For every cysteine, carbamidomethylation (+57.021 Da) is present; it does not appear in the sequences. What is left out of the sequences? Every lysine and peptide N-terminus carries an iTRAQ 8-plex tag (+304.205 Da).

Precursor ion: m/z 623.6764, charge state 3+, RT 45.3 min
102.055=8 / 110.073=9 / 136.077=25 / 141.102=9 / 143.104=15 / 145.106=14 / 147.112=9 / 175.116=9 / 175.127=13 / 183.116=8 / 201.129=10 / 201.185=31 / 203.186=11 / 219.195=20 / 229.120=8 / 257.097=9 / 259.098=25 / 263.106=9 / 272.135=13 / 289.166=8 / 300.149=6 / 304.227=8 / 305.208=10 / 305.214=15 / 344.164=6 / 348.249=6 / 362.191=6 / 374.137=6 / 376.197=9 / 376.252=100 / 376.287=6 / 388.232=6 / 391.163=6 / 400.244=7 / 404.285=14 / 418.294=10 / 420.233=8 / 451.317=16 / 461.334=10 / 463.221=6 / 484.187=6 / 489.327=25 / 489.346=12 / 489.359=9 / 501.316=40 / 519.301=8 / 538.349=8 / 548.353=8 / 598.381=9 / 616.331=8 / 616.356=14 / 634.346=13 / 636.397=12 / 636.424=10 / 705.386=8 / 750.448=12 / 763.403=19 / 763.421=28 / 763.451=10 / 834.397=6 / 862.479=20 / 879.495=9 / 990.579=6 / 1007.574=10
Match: AIFNEQVFDLVNR
Confidence: 99%
Modified residues: only the fixed ones
Calculated mass: 1868.0099 Da
Error: -1.4 ppm
Bond coverage: 12 of 12
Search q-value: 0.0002
Protein's organism: Arachis hypogaea
Neutral mass: 1868.007 Da
Order not fixed by the main ion series: none
Fragment ions: 102.06 is E immonium, 175.12 is y1, 272.14 is y2-NH3, 289.17 is y2, 305.21 is intact tag, 348.25 is a1, 376.25 is b1, 388.23 is y3, 391.16 is int. FNE, 461.33 is a2, 489.33 is b2, 501.32 is y4, 616.33 is y5, 636.40 is b3, 750.45 is b4, 763.40 is y6, 862.48 is y7, 879.50 is b5

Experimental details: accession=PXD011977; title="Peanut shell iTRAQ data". The sample was obtained from Arachis hypogaea. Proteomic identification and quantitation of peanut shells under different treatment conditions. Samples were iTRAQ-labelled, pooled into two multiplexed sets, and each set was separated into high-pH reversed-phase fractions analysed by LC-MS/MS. Experimental condition: run type: fraction series; material: shell; extract: high-pH reversed-phase peptide fraction; itraq channels: mixed treatment conditions. Protease for the digest: trypsin. Data were collected on TripleTOF 5600.